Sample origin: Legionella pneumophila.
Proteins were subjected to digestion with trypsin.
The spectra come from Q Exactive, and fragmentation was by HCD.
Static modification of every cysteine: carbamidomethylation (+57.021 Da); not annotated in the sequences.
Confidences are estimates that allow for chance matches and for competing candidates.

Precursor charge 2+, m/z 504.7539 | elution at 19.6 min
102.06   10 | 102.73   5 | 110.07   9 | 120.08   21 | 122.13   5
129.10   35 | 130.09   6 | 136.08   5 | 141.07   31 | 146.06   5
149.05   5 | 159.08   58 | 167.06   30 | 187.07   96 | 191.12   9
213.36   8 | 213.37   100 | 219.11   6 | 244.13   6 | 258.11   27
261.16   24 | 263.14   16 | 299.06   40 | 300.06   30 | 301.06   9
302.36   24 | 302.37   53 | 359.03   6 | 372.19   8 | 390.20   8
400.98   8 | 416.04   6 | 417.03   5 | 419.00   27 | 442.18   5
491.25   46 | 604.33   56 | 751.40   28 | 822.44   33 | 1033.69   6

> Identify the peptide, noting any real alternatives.
GEAFLTENK
P(correct): 0.99

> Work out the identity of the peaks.
  102.06 Imm-E
  120.08 Imm-F
  129.10 y1-H2O
  130.09 y1-NH3
  159.08 a2
  187.07 b2
  191.12 AF-CO internal
  219.11 AF internal
  244.13 y2-NH3
  258.11 b3
  261.16 y2
  372.19 y3-H2O
  390.20 y3
  491.25 y4
  604.33 y5
  751.40 y6
  822.44 y7

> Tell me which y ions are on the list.
y2, y3, y4, y5, y6 and y7.

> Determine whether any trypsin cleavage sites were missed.
No, none.

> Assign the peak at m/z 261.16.
Peak at m/z 261.16, assigned y2: the last 2 residues (NK), charge 1+.